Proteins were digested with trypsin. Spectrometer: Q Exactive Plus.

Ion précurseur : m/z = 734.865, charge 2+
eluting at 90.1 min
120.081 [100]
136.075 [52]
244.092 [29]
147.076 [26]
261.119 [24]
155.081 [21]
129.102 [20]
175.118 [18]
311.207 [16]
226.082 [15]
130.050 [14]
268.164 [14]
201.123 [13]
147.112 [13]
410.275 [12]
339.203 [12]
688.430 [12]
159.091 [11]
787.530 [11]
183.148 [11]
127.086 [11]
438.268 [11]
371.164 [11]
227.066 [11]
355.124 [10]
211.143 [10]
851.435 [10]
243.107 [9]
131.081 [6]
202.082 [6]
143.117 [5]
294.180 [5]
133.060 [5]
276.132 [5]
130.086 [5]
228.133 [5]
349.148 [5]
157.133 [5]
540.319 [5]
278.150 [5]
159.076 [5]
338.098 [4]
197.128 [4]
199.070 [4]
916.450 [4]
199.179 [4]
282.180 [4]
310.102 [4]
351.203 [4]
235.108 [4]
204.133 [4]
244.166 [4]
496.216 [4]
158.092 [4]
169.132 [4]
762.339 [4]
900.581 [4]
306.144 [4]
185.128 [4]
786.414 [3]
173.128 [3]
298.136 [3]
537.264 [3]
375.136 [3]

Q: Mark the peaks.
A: 120.081 Imm-F, 127.086 a2, 130.050 y1-NH3, 147.076 y1, 155.081 b2, 243.107 y2-H2O, 244.092 y2-NH3, 261.119 y2, 268.164 b3, 282.180 internal PLA, 311.207 a4, 339.203 b4, 349.148 internal FSN, 371.164 y3-H2O, 410.275 a5, 438.268 b5, 496.216 internal FSNF, 786.414 b8, 916.450 b9-NH3

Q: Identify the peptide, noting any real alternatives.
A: {"GPLAVFSNFFQNQ": "confident"}

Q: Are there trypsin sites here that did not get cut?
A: None.

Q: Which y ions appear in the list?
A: y1 and y2.

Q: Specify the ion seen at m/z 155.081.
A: Peak m/z 155.081 -> b2: the first 2 residues (GP), charge 1+.